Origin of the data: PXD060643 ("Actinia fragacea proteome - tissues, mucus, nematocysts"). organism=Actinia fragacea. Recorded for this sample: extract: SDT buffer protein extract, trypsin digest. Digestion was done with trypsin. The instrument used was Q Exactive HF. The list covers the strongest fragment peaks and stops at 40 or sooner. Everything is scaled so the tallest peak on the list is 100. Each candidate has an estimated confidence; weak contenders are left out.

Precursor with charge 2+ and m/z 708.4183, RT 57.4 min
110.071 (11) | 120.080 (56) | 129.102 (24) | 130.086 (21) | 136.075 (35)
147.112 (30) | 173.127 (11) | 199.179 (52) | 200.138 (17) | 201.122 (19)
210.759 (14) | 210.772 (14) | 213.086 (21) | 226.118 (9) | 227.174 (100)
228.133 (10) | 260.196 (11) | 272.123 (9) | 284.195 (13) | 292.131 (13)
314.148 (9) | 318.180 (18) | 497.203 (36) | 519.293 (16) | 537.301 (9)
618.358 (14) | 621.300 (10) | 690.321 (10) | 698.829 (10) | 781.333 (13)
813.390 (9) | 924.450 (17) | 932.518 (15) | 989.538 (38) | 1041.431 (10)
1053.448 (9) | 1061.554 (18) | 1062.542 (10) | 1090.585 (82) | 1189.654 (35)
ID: ILVTGGSGLVGMAIK, 99%
Modified residues: none; Chemical formula: C63H114N16O18S; Backbone bonds with an ion: 8 of 14; Stretches of unproven order: G6-L9, G11-A13
Peak annotations:
- y1, 147.11
- y2, 260.20
- y5, 519.29
- y6, 618.36
- y10, 932.52
- y11, 989.54
- y12, 1090.59
- y13, 1189.65
- b2, 227.17
- y1-H2O, 129.10
- y1-NH3, 130.09
- a2, 199.18
- internal VT-CO, 173.13
- internal VT, 201.12